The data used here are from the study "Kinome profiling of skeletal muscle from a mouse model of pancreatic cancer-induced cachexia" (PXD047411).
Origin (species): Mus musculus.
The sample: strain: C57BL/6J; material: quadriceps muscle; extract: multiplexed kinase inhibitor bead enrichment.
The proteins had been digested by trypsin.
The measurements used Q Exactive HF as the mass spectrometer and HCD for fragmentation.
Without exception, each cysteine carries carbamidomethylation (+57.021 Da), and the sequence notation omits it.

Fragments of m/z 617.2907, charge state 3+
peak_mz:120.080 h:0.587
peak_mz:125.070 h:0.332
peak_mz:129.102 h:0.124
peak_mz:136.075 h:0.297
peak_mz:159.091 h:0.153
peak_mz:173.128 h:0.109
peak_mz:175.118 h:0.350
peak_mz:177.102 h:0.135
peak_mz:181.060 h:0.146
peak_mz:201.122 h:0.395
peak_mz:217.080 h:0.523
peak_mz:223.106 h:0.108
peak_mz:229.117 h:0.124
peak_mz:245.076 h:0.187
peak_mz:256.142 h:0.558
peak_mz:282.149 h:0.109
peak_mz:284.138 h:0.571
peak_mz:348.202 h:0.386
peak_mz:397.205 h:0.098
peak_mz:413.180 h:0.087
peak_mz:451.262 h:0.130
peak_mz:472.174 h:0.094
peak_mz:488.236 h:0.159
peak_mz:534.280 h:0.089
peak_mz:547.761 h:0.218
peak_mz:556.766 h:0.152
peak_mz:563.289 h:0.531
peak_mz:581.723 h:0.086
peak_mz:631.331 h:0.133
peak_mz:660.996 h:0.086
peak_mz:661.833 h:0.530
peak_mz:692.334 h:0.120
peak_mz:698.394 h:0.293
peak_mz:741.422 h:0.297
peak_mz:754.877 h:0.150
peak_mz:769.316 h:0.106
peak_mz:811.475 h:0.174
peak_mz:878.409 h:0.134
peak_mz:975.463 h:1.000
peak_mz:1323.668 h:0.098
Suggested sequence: DEPWPLHPWEPGSFR (99%)
Molecular formula: C88H116N22O23
Precursor mass error: -4.4 ppm
Matched intensity: 68%
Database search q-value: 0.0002
Taxon: Mus musculus
Measured neutral mass: 1848.850 Da
What each peak is:
peak_mz:120.080 h:0.587 ion:imm F
peak_mz:125.070 h:0.332 ion:?
peak_mz:129.102 h:0.124 ion:?
peak_mz:136.075 h:0.297 ion:?
peak_mz:159.091 h:0.153 ion:imm W
peak_mz:173.128 h:0.109 ion:?
peak_mz:175.118 h:0.350 ion:y1
peak_mz:177.102 h:0.135 ion:?
peak_mz:181.060 h:0.146 ion:?
peak_mz:201.122 h:0.395 ion:?
peak_mz:217.080 h:0.523 ion:a2
peak_mz:223.106 h:0.108 ion:?
peak_mz:229.117 h:0.124 ion:?
peak_mz:245.076 h:0.187 ion:b2
peak_mz:256.142 h:0.558 ion:int(PW-CO)
peak_mz:282.149 h:0.109 ion:y5^2
peak_mz:284.138 h:0.571 ion:int(PW)
peak_mz:348.202 h:0.386 ion:int(PLH)
peak_mz:397.205 h:0.098 ion:?
peak_mz:413.180 h:0.087 ion:int(EPW)
peak_mz:451.262 h:0.130 ion:?
peak_mz:472.174 h:0.094 ion:?
peak_mz:488.236 h:0.159 ion:y8^2
peak_mz:534.280 h:0.089 ion:int(WPLH)
peak_mz:547.761 h:0.218 ion:y9-H2O^2
peak_mz:556.766 h:0.152 ion:y9^2
peak_mz:563.289 h:0.531 ion:y5
peak_mz:581.723 h:0.086 ion:?
peak_mz:631.331 h:0.133 ion:int(PWPLH)
peak_mz:660.996 h:0.086 ion:?
peak_mz:661.833 h:0.530 ion:y11^2
peak_mz:692.334 h:0.120 ion:y6
peak_mz:698.394 h:0.293 ion:?
peak_mz:741.422 h:0.297 ion:?
peak_mz:754.877 h:0.150 ion:y12^2
peak_mz:769.316 h:0.106 ion:?
peak_mz:811.475 h:0.174 ion:?
peak_mz:878.409 h:0.134 ion:y7
peak_mz:975.463 h:1.000 ion:y8
peak_mz:1323.668 h:0.098 ion:?